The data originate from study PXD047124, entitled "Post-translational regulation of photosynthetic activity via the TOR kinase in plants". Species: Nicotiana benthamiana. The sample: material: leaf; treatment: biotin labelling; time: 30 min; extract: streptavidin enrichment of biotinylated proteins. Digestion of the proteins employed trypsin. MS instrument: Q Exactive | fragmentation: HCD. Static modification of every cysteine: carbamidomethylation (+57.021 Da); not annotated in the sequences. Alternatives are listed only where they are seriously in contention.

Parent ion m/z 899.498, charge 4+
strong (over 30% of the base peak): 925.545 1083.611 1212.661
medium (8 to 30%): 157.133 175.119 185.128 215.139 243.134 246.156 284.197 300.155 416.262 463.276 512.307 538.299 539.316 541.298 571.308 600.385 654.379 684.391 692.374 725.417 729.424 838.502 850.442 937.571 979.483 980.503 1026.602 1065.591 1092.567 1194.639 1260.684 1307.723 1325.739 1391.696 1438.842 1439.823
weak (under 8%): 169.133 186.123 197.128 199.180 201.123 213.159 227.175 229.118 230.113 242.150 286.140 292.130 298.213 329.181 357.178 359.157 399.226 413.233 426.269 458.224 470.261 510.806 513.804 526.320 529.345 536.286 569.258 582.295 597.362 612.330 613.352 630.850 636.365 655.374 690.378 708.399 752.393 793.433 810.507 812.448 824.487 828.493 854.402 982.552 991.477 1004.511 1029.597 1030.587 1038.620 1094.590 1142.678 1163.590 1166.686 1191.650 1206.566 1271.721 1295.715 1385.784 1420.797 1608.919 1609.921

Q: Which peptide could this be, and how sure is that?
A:
#1 ALLQDIAIVTGAEYQATDLGLLIEGTPVEALGIAR (firm)

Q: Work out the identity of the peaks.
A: {"a2": 157.133, "internal PV-CO": 169.133, "y1": 175.119, "b2": 185.128, "internal PV": 197.128, "internal LL-CO": 199.180, "internal VT": 201.123, "internal IV": 213.159, "internal IE-CO": 215.139, "internal LL": 227.175, "internal DI": 229.118, "internal TGA": 230.113, "internal LQ": 242.150, "internal IE": 243.134, "y2": 246.156, "internal AIV": 284.197, "internal DLG": 286.140, "internal YQ": 292.130, "b3": 298.213, "internal DIA": 300.155, "internal VTGA": 329.181, "internal LQD": 357.178, "internal TGAE": 359.157, "internal DLGL": 399.226, "y4": 416.262, "b4": 426.269, "y9²⁺": 463.276, "internal LLQD": 470.261, "y10²⁺": 513.804, "y5": 529.345, "b5": 541.298, "y6": 600.385, "b6-H2O": 636.365, "b6": 654.379, "b7-NH3": 708.399, "b7": 725.417, "y7": 729.424, "a8": 810.507, "y8": 828.493, "b8": 838.502, "y9": 925.545, "b9": 937.571, "y10": 1026.602, "b10": 1038.620, "y11-H2O": 1065.591, "y11": 1083.611, "b12": 1166.686, "y12-H2O": 1194.639, "y12": 1212.661, "b13": 1295.715, "y13-H2O": 1307.723, "y13": 1325.739, "y14-H2O": 1420.797, "y14": 1438.842, "y16": 1608.919, "y16+i": 1609.921}

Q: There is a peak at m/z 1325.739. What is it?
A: That peak, m/z 1325.739, is y13: the last 13 residues (IEGTPVEALGIAR), charge 1+.

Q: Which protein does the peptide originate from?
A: RuBisCO large subunit-binding protein subunit alpha (LOC104245920, A0A1U7YDA0, Nicotiana sylvestris), residues 334 to 368 (shared; other genes: 2).

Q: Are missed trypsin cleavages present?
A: Zero.

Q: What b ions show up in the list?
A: b2, b3, b4, b5, b6, b7, b8, b9, b10, b12 and b13.